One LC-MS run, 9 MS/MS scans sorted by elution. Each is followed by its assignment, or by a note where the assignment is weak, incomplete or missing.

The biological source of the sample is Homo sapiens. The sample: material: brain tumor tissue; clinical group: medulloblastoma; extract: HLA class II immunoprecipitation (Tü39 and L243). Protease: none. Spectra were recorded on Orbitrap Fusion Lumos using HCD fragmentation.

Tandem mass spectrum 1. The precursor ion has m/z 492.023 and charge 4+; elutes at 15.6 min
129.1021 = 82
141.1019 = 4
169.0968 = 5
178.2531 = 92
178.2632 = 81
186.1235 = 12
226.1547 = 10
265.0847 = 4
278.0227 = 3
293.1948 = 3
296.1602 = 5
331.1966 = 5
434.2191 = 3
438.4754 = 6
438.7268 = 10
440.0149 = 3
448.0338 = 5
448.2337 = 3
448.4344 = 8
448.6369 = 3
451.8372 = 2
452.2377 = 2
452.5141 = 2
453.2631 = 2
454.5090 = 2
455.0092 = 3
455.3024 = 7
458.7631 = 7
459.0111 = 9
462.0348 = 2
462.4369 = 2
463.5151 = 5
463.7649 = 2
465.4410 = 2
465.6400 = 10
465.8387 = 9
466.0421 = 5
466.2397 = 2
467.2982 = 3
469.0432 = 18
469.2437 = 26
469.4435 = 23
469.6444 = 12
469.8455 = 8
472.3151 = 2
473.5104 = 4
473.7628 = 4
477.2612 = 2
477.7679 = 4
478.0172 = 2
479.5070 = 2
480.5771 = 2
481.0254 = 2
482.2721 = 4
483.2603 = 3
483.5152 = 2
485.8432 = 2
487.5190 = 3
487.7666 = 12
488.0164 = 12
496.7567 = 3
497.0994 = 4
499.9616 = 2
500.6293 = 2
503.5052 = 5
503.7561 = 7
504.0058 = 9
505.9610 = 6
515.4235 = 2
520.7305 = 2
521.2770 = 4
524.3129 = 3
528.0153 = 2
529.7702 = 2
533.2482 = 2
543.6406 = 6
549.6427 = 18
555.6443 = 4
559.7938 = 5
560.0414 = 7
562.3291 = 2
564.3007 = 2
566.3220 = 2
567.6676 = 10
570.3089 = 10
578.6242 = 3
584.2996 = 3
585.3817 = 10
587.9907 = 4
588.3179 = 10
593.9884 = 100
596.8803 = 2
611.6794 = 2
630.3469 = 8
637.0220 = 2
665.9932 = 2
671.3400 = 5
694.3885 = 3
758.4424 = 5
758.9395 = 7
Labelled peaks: no assignments
Peptide call: unassigned

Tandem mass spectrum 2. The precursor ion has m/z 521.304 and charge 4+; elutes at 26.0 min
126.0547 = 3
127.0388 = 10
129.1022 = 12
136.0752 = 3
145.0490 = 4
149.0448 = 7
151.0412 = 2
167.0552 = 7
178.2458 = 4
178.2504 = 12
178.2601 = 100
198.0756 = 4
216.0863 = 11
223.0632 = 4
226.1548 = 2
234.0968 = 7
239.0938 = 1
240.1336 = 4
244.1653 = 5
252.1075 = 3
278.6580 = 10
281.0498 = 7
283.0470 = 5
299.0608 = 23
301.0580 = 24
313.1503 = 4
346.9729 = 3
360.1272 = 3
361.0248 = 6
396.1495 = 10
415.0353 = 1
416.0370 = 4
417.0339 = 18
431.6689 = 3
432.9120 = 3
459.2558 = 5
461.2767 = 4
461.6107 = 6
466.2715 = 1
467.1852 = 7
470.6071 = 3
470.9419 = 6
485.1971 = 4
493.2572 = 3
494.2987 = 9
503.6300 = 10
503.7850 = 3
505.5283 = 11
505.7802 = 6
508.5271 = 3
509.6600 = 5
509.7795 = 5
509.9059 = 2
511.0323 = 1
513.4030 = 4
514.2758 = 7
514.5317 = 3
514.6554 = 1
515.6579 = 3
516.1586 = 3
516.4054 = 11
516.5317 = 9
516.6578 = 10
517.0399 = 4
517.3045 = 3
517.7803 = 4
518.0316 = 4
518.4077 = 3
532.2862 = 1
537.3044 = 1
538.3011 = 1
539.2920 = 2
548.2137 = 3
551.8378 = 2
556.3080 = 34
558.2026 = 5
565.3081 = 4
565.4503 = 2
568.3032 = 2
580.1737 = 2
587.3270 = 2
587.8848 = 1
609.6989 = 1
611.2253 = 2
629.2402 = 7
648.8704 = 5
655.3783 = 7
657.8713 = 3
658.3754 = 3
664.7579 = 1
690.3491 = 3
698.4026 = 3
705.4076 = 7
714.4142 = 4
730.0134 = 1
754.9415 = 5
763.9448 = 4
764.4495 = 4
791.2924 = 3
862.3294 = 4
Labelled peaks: 244.1653 is y2 +PK, 459.2558 is y5 +SGA, 556.3080 is y6 +P, 278.6580 is y6^2, 655.3783 is y7 +V, 657.8713 is b11^2, 714.4142 is b12^2 +I, 763.9448 is b13^2 +V, 129.1022 is y1-H2O, 226.1548 is y2-H2O, 538.3011 is y6-H2O, 240.1336 is b2-H2O, 648.8704 is b11-H2O^2, 705.4076 is b12-H2O^2, 754.9415 is b13-H2O^2, 658.3754 is b11^2 iso1, 764.4495 is b13^2 iso1
Peptide call: EKEEIRKSKSVIVPSGAPK
Assignment confidence: 0.90

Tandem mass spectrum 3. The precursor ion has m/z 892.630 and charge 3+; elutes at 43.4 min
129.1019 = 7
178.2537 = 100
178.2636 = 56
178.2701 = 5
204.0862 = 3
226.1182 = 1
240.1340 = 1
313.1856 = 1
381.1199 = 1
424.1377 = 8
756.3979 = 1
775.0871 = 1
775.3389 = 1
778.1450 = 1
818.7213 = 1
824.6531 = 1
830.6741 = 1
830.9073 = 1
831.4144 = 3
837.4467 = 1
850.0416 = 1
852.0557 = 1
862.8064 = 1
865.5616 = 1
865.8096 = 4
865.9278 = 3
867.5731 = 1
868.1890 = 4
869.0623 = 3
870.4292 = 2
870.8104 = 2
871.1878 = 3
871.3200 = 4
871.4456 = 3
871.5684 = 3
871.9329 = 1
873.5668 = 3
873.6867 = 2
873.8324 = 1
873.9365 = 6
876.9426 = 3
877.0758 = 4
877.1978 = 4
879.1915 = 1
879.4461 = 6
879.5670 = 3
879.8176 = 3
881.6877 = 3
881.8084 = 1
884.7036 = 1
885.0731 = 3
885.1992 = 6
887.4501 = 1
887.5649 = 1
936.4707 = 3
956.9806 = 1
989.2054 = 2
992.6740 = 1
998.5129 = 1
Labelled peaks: no assignments
Peptide call: unidentified

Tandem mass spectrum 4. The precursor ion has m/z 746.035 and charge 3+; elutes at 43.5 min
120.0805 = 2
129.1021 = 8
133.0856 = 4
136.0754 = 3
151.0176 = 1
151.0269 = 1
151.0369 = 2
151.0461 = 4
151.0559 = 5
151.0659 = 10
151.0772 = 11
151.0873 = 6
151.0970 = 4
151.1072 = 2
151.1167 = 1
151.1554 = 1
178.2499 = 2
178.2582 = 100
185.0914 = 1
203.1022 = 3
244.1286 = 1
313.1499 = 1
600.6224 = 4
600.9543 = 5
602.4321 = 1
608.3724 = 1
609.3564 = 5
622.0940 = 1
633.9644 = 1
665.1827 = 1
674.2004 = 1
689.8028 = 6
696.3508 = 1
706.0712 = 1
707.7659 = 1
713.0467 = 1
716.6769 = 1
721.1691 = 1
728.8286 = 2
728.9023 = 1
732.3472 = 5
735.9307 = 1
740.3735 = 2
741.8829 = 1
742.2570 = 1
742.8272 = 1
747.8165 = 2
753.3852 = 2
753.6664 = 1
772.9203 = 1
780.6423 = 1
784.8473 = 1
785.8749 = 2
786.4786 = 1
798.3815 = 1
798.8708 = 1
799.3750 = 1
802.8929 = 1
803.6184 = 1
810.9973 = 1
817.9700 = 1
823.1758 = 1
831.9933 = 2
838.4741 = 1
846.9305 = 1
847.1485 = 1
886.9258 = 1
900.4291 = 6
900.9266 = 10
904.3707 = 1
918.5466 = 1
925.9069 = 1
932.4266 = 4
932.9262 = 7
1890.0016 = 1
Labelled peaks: no assignments
Peptide call: none found

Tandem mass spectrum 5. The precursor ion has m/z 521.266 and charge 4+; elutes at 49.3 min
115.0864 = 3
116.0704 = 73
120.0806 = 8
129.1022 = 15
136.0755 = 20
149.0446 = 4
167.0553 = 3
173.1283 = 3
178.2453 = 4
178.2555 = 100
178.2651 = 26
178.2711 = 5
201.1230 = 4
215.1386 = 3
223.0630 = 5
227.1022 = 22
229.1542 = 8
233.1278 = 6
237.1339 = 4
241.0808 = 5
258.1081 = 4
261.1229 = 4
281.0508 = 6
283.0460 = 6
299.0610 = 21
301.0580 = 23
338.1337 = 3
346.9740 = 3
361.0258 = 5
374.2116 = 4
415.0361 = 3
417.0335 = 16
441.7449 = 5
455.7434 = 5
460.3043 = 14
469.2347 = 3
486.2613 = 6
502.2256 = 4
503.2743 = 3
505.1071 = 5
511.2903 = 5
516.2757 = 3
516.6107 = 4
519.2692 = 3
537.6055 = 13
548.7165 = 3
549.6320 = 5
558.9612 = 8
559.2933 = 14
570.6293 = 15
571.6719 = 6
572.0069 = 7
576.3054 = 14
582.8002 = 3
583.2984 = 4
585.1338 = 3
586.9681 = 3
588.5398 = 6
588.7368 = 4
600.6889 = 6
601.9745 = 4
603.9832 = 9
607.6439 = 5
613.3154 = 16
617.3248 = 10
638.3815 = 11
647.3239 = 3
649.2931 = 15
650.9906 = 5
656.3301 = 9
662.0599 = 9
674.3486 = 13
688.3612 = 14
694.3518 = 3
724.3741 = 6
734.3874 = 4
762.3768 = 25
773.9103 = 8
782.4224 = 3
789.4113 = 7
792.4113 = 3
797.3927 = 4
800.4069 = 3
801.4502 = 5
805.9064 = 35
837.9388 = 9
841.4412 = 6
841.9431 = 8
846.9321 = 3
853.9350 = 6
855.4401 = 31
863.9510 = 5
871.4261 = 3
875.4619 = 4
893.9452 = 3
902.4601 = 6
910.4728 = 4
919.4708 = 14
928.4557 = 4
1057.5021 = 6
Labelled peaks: 116.0704 is y1 +P, 261.1229 is b2 +YP, 674.3486 is b6, 910.4728 is b8 +VH, 455.7434 is b8^2, 805.9064 is b14^2, 537.6055 is b14^3, 855.4401 is b15^2 +V, 570.6293 is b15^3, 919.4708 is b16^2 +Q, 613.3154 is b16^3, 656.3301 is b17^3 +E, 227.1022 is y2-H2O, 902.4601 is y16-H2O^2, 797.3927 is b14-NH3^2, 846.9321 is b15-NH3^2, 233.1278 is a2, 258.1081 is internal AGE, 511.2903 is internal PGKID, 136.0755 is imm. Y
Peptide call: YPGKIDVHWTRAGEVQEP
Assignment confidence: 0.90
Looks chimeric with: RSEEFLIAGKLQDG (3+), giving 502.2256 is b4, 617.3248 is y6, 649.2931 is b5, 688.3612 is y7, 762.3768 is b6, 801.4502 is y8, 875.4619 is b7

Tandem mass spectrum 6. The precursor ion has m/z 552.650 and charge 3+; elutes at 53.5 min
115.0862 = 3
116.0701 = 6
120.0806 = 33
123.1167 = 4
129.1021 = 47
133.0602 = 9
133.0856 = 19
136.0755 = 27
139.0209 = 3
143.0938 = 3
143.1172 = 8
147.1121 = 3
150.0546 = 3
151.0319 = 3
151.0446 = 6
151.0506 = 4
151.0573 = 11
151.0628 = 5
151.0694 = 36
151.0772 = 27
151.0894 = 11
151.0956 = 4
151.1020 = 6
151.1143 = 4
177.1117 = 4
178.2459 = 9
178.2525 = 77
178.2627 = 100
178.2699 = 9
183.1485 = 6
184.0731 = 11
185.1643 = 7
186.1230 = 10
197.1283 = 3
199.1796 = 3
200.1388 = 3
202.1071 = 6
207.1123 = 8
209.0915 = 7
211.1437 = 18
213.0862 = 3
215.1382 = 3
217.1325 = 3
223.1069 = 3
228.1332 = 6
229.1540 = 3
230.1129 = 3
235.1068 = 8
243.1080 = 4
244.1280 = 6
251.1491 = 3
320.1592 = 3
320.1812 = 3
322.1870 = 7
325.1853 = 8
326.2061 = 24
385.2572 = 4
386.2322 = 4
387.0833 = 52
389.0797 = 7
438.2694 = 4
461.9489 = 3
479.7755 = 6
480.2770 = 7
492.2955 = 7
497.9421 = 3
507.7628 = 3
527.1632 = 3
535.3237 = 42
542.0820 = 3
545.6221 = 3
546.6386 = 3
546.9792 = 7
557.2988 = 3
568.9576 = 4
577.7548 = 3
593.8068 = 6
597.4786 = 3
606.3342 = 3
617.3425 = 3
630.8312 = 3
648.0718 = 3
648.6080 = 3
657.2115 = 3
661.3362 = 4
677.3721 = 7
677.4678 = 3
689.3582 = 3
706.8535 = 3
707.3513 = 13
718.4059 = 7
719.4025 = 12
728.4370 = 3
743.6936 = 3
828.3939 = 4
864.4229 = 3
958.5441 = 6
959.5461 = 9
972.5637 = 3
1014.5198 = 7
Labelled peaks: no assignments
Peptide call: no confident match

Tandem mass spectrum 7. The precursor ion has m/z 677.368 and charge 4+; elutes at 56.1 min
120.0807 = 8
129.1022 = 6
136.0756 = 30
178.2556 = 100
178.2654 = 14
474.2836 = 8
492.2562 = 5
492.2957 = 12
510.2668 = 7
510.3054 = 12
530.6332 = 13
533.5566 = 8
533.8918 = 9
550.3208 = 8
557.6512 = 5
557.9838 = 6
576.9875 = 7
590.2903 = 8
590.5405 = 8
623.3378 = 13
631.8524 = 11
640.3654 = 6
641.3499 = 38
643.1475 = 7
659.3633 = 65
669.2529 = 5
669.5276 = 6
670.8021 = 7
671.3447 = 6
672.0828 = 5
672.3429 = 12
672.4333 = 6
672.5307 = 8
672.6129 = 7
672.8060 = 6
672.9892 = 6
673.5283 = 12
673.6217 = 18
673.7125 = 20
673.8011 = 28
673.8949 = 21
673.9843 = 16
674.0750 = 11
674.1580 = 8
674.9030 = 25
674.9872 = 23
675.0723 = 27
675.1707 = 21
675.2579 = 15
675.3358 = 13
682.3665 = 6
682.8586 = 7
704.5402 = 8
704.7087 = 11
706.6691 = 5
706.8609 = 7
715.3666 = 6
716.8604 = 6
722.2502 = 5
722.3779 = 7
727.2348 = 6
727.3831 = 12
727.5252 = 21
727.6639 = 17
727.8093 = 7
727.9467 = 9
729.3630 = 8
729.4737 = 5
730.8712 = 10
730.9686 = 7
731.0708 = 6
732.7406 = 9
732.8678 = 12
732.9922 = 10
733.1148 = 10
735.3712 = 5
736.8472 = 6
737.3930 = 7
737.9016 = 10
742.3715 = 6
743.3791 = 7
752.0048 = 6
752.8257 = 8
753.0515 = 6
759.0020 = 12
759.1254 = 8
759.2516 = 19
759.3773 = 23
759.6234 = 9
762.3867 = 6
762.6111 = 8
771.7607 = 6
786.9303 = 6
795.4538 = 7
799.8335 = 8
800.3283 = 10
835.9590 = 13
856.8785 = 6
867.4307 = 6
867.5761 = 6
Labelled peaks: no assignments
Peptide call: no reliable match

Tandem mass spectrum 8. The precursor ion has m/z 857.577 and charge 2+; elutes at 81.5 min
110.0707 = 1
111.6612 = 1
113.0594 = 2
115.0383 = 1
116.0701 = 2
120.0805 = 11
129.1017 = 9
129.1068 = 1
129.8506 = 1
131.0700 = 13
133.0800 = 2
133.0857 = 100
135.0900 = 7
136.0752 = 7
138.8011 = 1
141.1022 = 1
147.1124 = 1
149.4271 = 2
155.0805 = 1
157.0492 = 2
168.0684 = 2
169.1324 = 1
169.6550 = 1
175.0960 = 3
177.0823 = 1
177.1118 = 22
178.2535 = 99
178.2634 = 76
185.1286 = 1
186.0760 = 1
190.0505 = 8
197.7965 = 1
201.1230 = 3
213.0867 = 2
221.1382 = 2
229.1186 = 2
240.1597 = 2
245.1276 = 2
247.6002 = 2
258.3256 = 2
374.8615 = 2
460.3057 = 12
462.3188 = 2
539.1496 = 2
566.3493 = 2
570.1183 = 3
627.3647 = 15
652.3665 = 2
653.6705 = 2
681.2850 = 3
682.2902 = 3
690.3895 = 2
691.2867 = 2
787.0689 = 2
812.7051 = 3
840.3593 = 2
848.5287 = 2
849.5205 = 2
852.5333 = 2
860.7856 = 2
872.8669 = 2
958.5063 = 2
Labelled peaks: no assignments
Peptide call: unknown

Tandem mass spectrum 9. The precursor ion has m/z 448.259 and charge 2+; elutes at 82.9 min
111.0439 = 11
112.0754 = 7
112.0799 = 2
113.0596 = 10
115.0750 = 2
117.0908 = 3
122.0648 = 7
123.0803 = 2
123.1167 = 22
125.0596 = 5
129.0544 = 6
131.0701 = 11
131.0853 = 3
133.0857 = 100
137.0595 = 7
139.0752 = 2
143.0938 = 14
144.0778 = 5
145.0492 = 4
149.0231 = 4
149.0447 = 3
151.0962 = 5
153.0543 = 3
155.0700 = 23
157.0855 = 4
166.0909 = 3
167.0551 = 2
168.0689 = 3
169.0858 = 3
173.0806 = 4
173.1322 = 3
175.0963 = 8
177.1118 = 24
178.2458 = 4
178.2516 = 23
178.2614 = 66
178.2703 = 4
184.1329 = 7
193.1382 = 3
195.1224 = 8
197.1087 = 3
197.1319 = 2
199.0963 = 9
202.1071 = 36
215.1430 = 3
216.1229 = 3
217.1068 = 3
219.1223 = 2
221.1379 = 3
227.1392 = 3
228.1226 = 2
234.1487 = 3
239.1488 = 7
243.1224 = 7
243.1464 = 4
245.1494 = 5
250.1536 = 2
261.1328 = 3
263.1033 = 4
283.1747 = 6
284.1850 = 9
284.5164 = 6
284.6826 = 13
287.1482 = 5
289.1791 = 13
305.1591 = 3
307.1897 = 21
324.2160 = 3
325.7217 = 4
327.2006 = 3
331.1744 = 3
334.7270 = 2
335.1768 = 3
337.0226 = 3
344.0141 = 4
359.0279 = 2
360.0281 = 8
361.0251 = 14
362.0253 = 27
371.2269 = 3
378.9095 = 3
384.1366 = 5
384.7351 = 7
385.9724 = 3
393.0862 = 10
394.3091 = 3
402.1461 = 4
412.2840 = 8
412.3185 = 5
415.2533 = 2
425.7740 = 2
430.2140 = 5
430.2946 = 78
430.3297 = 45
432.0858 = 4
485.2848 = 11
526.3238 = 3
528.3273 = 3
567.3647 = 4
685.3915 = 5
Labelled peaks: no assignments
Peptide call: none found